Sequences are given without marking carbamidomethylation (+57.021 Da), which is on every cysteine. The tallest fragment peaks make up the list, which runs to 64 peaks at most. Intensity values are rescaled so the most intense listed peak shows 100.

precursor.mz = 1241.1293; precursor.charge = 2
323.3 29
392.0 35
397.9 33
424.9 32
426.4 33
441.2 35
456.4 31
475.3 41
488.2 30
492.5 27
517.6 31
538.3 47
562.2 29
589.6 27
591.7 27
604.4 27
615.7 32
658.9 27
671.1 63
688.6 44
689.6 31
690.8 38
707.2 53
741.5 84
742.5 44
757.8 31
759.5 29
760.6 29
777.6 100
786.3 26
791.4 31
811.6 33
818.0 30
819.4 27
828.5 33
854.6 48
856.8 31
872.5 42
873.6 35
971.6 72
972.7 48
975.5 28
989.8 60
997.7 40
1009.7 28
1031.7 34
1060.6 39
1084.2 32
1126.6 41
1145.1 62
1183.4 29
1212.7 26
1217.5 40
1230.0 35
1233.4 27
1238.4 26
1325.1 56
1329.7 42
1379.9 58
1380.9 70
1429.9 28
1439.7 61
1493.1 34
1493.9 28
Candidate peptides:
#1 GDLFATTAIVLPASDDAALTEYAR | probable, 90%
Chemical formula: C110H173N27O38 | Monoisotopic mass: 2480.2435 Da | Error: +0.2 ppm | Intensity explained: 24% | Taxon: Methylorubrum extorquens | Precursor neutral mass: 2480.244 Da
Assignments:
538.3  y4
688.6  b7-18
690.8  y13^2+
759.5  b8-18
777.6  b8
971.6  b10-18
972.7  b10-18 13C
989.8  b10
1009.7  y9
1212.7  y23^2+
1379.9  y13
1493.1  y14
1493.9  y14 13C

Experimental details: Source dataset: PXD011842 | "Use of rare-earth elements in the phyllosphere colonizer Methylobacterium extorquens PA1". This one is from Methylorubrum extorquens PA1. Recorded for this sample: strain: PA1; material: bacterial cells. Digestion enzyme: trypsin. Fragment spectra were generated by HCD and measured on Orbitrap Fusion. Fragment masses are of low resolution, good to about 0.5 m/z.